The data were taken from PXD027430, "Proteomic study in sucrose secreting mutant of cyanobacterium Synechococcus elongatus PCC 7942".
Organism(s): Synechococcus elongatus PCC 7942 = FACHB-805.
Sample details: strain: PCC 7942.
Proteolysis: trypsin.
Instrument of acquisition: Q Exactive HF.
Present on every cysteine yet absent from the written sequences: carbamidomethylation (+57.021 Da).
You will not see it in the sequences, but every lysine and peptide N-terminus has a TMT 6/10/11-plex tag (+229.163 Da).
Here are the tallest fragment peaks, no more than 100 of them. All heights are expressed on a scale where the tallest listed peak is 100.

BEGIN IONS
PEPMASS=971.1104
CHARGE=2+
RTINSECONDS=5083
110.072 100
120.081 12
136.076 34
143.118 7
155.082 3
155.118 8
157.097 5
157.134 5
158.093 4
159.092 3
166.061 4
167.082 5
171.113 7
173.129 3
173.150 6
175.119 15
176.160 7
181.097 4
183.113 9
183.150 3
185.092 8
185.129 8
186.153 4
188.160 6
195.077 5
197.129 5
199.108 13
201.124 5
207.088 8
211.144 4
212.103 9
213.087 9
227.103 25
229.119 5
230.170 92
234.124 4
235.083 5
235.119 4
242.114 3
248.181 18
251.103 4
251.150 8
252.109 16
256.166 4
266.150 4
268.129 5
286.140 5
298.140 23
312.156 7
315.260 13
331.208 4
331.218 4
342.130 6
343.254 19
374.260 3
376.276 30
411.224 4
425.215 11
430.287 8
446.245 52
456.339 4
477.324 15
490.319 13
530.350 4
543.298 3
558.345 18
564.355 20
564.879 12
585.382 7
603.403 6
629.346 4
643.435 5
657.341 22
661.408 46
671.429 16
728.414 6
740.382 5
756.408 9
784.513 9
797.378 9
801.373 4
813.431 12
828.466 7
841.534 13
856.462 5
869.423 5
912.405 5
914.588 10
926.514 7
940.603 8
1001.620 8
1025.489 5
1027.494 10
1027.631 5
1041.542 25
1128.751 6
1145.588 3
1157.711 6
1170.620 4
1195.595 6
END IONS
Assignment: LSQLLGVSPTLINK (99%)
Calculated monoisotopic mass: 1940.2076 Da
Bond coverage: 11 of 13
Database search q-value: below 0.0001
From protein: Transcriptional regulator, XRE family (Synpcc7942_0077, Q31S60)
Location: 48-61
Organism: Synechococcus elongatus
Residues the ladder does not order: P9-L11
Peak assignments:
m/z 230.170: cleaved tag
m/z 315.260: a1
m/z 343.254: b1
m/z 376.276: y1
m/z 430.287: b2
m/z 490.319: y2
m/z 530.350: a3
m/z 558.345: b3
m/z 603.403: y3
m/z 643.435: a4
m/z 671.429: b4
m/z 784.513: b5
m/z 841.534: b6
m/z 914.588: y6
m/z 940.603: b7
m/z 1001.620: y7
m/z 1027.631: b8
m/z 1157.711: y9